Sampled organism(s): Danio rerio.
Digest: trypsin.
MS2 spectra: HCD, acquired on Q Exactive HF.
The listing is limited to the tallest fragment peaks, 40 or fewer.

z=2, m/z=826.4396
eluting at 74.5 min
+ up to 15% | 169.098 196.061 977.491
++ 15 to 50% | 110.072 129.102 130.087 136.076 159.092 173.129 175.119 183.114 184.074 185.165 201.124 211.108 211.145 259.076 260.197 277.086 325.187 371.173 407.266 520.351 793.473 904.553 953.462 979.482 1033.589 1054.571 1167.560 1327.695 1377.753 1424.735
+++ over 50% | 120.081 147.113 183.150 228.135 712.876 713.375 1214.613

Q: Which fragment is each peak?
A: 147.113: y1 +K, 260.197: y2 +I, 407.266: y3 +F, 520.351: y4 +L, 793.473: y6 +C[Carbamidomethyl]L, 1054.571: y8 +NF, 1214.613: y9 +C[Carbamidomethyl], 1327.695: y10 +I, 1424.735: y11 +P, 712.876: y11++, 228.135: b2 +IN, 325.187: b3 +P, 129.102: y1-H2O, 130.087: y1-NH3, 211.108: b2-NH3, 183.150: int. PI-CO, 211.145: int. PI, 371.173: int. PIC[Carbamidomethyl], 120.081: immonium F, 713.375: y11++ 13C

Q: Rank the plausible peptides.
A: INPIC[Carbamidomethyl]NFC[Carbamidomethyl]LLFIK
Certainty: almost certain, 99%

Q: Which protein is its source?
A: Surfactant protein Bb (sftpbb, B8JK19), residues 148 to 160.

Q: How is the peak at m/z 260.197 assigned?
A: m/z 260.197 is y2: the last 2 residues (IK), charge 1+.

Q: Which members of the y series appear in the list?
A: y1, y2, y3, y4, y6, y8, y9, y10 and y11.